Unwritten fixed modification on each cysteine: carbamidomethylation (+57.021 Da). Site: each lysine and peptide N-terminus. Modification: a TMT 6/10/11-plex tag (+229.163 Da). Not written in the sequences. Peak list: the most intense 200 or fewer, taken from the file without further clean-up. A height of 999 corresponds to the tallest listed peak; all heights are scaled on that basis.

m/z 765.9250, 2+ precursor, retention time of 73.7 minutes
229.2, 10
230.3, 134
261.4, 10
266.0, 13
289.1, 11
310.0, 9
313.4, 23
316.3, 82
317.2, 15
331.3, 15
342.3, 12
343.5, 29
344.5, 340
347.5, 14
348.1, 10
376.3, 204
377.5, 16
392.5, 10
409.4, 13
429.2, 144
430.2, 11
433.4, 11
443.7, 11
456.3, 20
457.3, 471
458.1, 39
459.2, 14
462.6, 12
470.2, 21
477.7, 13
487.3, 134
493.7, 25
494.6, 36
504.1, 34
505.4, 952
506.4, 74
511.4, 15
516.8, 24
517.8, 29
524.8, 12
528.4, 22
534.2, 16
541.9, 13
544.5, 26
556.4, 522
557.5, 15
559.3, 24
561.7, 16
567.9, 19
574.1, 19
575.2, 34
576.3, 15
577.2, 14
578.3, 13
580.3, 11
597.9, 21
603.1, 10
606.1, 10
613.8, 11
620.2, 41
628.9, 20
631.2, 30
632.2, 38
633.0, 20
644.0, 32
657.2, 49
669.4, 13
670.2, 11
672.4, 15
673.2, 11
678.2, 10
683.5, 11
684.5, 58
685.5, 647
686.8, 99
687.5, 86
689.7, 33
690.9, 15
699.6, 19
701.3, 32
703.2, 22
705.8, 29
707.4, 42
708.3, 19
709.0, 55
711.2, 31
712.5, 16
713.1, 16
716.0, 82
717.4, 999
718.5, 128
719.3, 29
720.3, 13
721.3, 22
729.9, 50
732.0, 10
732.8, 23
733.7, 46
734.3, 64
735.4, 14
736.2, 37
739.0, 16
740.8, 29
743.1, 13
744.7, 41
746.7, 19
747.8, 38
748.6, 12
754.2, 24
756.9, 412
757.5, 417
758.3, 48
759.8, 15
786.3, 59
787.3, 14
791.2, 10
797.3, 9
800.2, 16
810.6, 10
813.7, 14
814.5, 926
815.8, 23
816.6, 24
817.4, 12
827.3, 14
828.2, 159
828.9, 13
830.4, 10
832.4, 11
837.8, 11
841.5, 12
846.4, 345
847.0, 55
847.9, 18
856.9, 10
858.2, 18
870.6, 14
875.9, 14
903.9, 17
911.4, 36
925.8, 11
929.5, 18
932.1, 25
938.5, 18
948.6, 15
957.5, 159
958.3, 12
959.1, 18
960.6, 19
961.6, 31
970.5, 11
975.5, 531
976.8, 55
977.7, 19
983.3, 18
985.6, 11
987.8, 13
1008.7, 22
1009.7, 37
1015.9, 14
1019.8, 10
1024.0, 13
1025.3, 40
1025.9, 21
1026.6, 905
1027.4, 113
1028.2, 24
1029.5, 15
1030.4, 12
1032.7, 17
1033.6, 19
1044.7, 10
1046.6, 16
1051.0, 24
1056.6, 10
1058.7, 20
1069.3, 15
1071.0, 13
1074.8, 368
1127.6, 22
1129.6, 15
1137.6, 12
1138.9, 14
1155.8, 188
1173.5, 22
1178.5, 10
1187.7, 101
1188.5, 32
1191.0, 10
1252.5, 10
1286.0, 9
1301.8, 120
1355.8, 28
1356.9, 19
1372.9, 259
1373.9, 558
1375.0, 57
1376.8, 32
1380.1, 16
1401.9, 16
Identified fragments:
| m/z | ion |
|---|---|
| 717.4 | y4 |
| 505.4 | y2 |
| 814.5 | b5 |
| 1026.6 | b7 |
| 685.5 | b4 |
| 975.5 | y6 |
| 556.4 | b3 |
| 457.3 | b2 |
| 756.9 | precursor-H2O^2 |
| 1074.8 | y7 |
| 846.4 | y5 |
| 376.3 | y1 |
| 957.5 | y6-H2O |
| 429.2 | a2 |
| 487.3 | y2-H2O |
| 718.5 | y4 13C |
| 1027.4 | b7 13C |
| 1187.7 | y8 |
| 316.3 | a1 |
| 506.4 | y2 13C |
| 620.2 | y3 |
| 458.1 | b2 13C |
| 1188.5 | y8 13C |
| 1127.6 | a8 |
| 528.4 | a3 |
| 377.5 | y1 13C |
| 557.5 | b3 13C |
Rank 1: NLVEEPDEK
Probability: 99%
Molecular formula: C61[13C]8H113N13[15N]2O23; Calculated mass: 1529.8343 Da; Mass error: +0.8 ppm; Explained intensity: 59%; Bonds covered: 8 of 8; Peptide ends: one end was not made by the enzyme; Residues the ladder does not order: none

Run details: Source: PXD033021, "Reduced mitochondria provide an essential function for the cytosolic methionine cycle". Source organism: Paratrimastix pyriformis. Sample conditions: material: cells; tmt channels: differential centrifugation subcellular fractions (LOPIT). Protease: trypsin. Instrument and fragmentation method: Orbitrap Fusion, CID. Fragments were measured at unit resolution, so match them within 0.5 m/z.